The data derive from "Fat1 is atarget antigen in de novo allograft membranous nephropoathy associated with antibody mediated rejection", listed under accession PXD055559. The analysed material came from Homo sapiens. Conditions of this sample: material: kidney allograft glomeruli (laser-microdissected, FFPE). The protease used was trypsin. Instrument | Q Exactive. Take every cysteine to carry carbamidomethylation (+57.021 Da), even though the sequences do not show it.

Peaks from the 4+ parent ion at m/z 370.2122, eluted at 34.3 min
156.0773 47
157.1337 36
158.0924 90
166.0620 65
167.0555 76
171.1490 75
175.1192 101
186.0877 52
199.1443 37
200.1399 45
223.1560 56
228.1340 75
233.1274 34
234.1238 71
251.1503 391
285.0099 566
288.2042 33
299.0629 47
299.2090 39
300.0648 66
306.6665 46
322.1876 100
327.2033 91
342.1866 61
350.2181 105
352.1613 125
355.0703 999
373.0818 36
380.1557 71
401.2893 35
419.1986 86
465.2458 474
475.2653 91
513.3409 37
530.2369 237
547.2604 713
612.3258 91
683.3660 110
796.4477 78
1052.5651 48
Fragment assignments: 156.08 -> y1, 171.15 -> a2, 199.14 -> b2, 299.21 -> a4, 306.67 -> y4 2+, 327.20 -> b4, 342.19 -> y5 2+, 475.27 -> y3, 612.33 -> y4, 683.37 -> y5, 796.45 -> y6, 1052.57 -> y9
Sequence: VVAGVANALAHK(me2)YH (40%)
Precursor neutral mass: 1476.820 Da